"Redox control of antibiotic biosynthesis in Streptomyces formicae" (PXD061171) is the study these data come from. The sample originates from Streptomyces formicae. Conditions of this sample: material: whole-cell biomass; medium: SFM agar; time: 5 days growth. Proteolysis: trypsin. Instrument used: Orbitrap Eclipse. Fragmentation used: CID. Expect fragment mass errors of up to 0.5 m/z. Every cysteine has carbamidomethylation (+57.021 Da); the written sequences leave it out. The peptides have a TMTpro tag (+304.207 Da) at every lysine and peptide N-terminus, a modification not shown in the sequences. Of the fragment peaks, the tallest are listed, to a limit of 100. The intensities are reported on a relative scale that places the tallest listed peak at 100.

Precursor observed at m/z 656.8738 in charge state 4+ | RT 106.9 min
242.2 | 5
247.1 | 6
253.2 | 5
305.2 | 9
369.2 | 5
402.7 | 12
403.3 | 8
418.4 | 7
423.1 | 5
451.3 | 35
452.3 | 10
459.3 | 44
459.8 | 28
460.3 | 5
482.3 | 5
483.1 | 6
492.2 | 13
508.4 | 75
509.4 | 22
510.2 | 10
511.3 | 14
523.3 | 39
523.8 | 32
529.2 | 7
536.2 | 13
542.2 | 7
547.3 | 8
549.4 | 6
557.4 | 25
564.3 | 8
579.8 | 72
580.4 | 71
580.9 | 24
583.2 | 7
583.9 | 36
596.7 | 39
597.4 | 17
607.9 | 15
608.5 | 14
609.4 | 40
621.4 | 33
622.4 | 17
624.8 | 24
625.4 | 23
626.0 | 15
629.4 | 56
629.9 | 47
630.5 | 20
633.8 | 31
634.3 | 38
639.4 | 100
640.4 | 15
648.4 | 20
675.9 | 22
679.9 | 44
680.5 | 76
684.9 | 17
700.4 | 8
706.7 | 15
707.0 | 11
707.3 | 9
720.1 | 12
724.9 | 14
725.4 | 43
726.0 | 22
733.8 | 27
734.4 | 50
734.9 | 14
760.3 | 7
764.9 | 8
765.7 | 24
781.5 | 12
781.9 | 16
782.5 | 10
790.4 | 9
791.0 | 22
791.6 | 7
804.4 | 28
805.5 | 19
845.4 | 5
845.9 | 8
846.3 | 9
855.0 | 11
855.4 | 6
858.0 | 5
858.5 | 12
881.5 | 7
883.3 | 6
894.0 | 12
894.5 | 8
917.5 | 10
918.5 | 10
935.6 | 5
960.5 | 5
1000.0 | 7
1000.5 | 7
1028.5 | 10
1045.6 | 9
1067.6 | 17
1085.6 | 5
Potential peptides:
#1 LEEQLQIVTGLWATETGK, probability 0.99
Modified residues: only the fixed ones | Molecular formula: C106[13C]14H196N24[15N]4O36 | Protein match: Putative monooxygenase (KY5_6098, A0A291QHX8) | Neutral mass: 2623.466 Da | Residues whose order the peaks leave open: E3-Q4, V8-T9, G10-L11, A13-E15
Interpreted peaks:
y3²⁺: 305.2
b1: 418.4
y1: 451.3
y1+i: 452.3
y2: 508.4
y2+i: 509.4
b2-H2O: 529.2
b2: 547.3
y3: 609.4
y9²⁺: 634.3
a3: 648.4
b9²⁺: 679.9
y11²⁺: 733.8
b11²⁺: 764.9
y12²⁺: 790.4
b4: 804.4
b12²⁺: 858.0
b5: 917.5
b6-NH3: 1028.5
b6: 1045.6